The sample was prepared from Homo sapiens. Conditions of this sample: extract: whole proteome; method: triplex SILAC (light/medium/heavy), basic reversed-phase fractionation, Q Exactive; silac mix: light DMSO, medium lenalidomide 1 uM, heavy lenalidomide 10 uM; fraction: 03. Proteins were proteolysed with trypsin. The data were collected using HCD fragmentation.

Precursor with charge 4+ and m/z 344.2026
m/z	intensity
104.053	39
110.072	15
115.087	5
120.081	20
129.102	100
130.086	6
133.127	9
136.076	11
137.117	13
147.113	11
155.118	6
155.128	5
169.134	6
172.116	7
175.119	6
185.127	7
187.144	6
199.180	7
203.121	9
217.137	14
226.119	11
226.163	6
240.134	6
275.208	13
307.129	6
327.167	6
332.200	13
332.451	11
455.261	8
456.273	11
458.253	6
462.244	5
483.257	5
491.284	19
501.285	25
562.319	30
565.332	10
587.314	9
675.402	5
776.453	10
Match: MIKPQTLASEKK [high]
Formula: C60H108N16O18S; Calculated mass: 1372.7748 Da; Mass error: +4.7 ppm; Intensity explained: 57%; From protein: Peroxiredoxin-like 2A (PRXL2A, Q9BRX8); Residues: 218-229; Taxon: Homo sapiens; Residues whose order the peaks leave open: M1-I2, P4-Q5, S9-E10
Peak labels:
104.053	39	immonium M
110.072	15	unassigned
115.087	5	unassigned
120.081	20	unassigned
129.102	100	y1-H2O
130.086	6	y1-NH3
133.127	9	unassigned
136.076	11	unassigned
137.117	13	unassigned
147.113	11	y1
155.118	6	unassigned
155.128	5	unassigned
169.134	6	unassigned
172.116	7	unassigned
175.119	6	unassigned
185.127	7	unassigned
187.144	6	unassigned
199.180	7	unassigned
203.121	9	unassigned
217.137	14	a2
226.119	11	unassigned
226.163	6	unassigned
240.134	6	unassigned
275.208	13	y2
307.129	6	unassigned
327.167	6	int. PQT
332.200	13	unassigned
332.451	11	unassigned
455.261	8	int. KPQT
456.273	11	unassigned
458.253	6	unassigned
462.244	5	unassigned
483.257	5	unassigned
491.284	19	y4
501.285	25	y9++
562.319	30	y5
565.332	10	y10++
587.314	9	unassigned
675.402	5	y6
776.453	10	y7